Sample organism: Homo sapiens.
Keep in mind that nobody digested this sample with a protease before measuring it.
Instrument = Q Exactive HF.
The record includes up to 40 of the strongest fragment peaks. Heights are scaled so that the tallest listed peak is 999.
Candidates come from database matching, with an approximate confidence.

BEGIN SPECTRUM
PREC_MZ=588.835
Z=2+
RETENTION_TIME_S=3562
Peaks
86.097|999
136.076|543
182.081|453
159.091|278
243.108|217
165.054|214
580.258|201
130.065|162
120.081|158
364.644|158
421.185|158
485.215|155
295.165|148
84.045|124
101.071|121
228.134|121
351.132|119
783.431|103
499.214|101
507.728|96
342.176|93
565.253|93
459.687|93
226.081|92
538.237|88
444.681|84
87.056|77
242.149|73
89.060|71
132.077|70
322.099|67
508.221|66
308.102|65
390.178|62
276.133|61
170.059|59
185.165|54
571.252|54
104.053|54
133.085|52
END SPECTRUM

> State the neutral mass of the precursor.
In daltons, 1175.655, from (m/z − 1.00728) × 2.

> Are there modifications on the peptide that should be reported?
No modifications to list.

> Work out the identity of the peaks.
86.097 -> imm. L/I, 136.076 -> imm. Y, 182.081 -> y(1), 243.108 -> internal-QN, 295.165 -> y(2), 84.045 -> imm. Q-NH3, 101.071 -> imm. Q, 228.134 -> b(2), 783.431 -> b(7), 342.176 -> b(3), 87.056 -> imm. N, 242.149 -> internal-LQ

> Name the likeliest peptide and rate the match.
VQNLSLQVLY
Confidence: very high

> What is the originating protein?
Sphingosine-1-phosphate phosphatase 2 (SGPP2, Q8IWX5), residues 342 to 351.

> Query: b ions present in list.
b2, b3 and b7.